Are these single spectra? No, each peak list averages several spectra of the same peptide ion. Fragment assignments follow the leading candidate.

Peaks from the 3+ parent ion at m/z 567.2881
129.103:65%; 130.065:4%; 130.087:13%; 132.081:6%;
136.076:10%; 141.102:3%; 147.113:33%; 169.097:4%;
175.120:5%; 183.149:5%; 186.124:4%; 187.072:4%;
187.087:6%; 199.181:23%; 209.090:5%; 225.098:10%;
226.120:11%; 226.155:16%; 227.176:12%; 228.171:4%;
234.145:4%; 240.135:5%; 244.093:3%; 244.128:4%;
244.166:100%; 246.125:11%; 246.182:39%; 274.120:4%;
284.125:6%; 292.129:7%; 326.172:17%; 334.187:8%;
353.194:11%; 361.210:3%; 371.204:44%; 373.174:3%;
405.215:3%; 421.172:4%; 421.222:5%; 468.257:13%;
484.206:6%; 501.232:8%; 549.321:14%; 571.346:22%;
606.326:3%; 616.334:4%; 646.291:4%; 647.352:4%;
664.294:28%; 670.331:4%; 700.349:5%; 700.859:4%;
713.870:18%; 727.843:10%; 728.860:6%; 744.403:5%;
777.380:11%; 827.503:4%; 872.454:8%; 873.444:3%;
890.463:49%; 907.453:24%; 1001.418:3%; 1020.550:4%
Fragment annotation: 147.113: y1 +K; 246.182: y2 +V; 361.210: y3 +D; 571.346: y5 +PI; 827.503: y7 +AK[Carbamidomethyl]; 700.349: y12^2+; 728.860: y13^2+ +G; 244.128: b2 +DK; 501.232: b5 +GEA; 670.331: b12^2+; 727.843: b13^2+ +D; 777.380: b14^2+ +V; 129.103: y1-H2O; 130.087: y1-NH3; 228.171: y2-H2O; 226.120: b2-H2O; 284.125: b3-NH3; 484.206: b5-NH3; 326.172: internal-PID; 700.859: y12^2+ isotope
Assignment: DKGEAENEAK[Carbamidomethyl]PIDVK
Confidence in the match: toss-up
Alternative assignments: DKGEAENE[Carbamidomethyl]AKPIDVK [long shot]; DKGEAE[Carbamidomethyl]NEAKPIDVK [long shot]

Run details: The sample was taken from Escherichia coli. Fragmented using HCD.